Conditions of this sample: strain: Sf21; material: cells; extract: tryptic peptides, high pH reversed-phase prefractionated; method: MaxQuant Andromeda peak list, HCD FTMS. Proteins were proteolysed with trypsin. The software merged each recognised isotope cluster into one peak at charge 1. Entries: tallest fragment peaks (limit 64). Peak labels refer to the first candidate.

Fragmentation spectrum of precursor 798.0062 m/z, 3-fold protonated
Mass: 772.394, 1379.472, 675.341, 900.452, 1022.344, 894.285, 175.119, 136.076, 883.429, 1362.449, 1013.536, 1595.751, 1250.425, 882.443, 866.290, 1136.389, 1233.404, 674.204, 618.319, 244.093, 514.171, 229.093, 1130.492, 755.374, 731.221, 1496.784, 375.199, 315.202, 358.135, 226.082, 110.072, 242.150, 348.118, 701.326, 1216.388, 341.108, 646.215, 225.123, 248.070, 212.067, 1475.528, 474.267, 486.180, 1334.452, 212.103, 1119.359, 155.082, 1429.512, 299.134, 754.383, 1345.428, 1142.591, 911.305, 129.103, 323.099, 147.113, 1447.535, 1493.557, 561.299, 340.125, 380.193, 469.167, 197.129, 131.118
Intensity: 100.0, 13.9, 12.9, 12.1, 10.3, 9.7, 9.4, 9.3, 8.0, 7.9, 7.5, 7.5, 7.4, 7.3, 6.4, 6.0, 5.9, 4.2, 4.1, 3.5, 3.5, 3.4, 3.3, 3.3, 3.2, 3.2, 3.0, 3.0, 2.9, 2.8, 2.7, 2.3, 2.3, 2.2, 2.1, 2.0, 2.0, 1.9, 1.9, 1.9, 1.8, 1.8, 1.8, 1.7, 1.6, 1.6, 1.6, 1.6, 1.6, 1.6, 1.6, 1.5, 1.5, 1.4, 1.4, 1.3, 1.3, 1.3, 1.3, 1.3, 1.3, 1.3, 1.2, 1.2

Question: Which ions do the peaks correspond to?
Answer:
mz,ion
175.119,y1 +R
375.199,y3 +AE
474.267,y4 +V
561.299,y5 +S
618.319,y6 +G
675.341,y7 +G
772.394,y8 +P
900.452,y9 +Q
1013.536,y10 +L
248.070,b2 +SC[Carbamidomethyl]
514.171,b4 +EH
674.204,b5 +C[Carbamidomethyl]
731.221,b6 +G
894.285,b7 +Y
1022.344,b8 +Q
1136.389,b9 +N
1250.425,b10 +N
1379.472,b11 +E
754.383,y8-H2O
755.374,y8-NH3
882.443,y9-H2O
883.429,y9-NH3
1119.359,b9-NH3
1233.404,b10-NH3
1362.449,b11-NH3
1475.528,b12-NH3
866.290,a7
155.082,PG internal
212.103,PGG internal
226.082,NE-H2O internal
229.093,NN internal
242.150,LQ internal
244.093,NE internal
299.134,PGGS internal
340.125,NNE-H2O internal
358.135,NNE internal
110.072,Imm-H
136.076,Imm-Y

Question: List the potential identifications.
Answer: SC[Carbamidomethyl]EHC[Carbamidomethyl]GYQNNELQPGGSVAER (prob. 0.99)

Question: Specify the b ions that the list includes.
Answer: b2, b4, b5, b6, b7, b8, b9, b10 and b11.

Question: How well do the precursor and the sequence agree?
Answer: Against the calculated m/z of 798.0062, the error is 0.0 ppm.

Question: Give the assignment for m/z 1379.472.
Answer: Ion: b11. m/z: 1379.472. Corresponds to the first 11 residues (SCEHCGYQNNE), charge 1+.

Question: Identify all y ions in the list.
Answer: y1, y3, y4, y5, y6, y7, y8, y9 and y10.